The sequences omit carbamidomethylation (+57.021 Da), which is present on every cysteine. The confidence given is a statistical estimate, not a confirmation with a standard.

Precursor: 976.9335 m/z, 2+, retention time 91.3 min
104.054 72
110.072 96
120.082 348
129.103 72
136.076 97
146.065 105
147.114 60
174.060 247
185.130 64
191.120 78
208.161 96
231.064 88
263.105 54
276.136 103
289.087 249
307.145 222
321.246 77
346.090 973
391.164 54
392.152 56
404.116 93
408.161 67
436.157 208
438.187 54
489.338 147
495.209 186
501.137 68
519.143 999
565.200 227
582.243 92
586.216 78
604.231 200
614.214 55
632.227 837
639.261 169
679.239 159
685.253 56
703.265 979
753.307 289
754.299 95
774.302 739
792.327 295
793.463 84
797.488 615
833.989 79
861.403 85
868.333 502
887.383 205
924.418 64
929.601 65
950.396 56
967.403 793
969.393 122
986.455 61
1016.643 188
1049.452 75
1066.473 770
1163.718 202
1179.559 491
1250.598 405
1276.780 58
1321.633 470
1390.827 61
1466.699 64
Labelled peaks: y9 = 967.40 | y10 = 1066.47 | y8 = 868.33 | y11 = 1179.56 | y12 = 1250.60 | y7 = 753.31 | y2 = 307.15 | y4 = 495.21 | y6 = 639.26 | y5 = 582.24 | y10-NH3 = 1049.45 | M immonium = 104.05 | y1-H2O = 129.10 | y1 = 147.11 | y3 = 438.19
What it could be:
- [Carbamyl]-TDNELSALVVDNGSGMCK (0.90)
Chemical formula: C77H129N23O32S2
Explained intensity: 29%
Backbone bonds with an ion: 12 of 17
Species: Homo sapiens
Stretches of unproven order: T1-S6

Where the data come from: Sample: Homo sapiens. enzyme=trypsin. Fragmentation was done with HCD.